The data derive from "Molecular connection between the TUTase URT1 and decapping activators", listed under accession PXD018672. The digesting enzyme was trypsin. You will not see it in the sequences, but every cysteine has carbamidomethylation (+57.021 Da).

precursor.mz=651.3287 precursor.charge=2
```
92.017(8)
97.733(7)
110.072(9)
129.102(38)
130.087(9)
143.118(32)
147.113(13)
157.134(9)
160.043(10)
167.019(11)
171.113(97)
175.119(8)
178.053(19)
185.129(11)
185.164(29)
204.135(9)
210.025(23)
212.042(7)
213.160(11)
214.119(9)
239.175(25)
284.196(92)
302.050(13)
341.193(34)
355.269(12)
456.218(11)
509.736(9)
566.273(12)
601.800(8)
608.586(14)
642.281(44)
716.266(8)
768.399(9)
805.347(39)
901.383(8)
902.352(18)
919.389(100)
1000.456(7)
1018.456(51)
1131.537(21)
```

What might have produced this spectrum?
VALVNYGEDHGK, probability 0.99

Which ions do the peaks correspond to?
| m/z | ion |
|---|---|
| 919.389 | y8 |
| 171.113 | b2 |
| 284.196 | b3 |
| 1018.456 | y9 |
| 642.281 | y6 |
| 805.347 | y7 |
| 129.102 | y1-18 |
| 341.193 | y3 |
| 143.118 | a2 |
| 185.164 | int. LV-28 |
| 1131.537 | y10 |
| 902.352 | y8-17 |
| 147.113 | y1 |
| 566.273 | y10(2+) |
| 185.129 | int. AL |
| 456.218 | y4 |
| 213.160 | int. LV |
| 157.134 | int. AL-28 |
| 130.087 | y1-17 |
| 204.135 | y2 |
| 509.736 | y9(2+) |
| 214.119 | int. VN |
| 110.072 | imm H |
| 601.800 | y11(2+) |
| 901.383 | y8-18 |
| 1000.456 | y9-18 |

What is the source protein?
Large ribosomal subunit protein eL14y (RPL14B, Q9T043), residues 12 to 23; number of other genes with the same peptide: 1.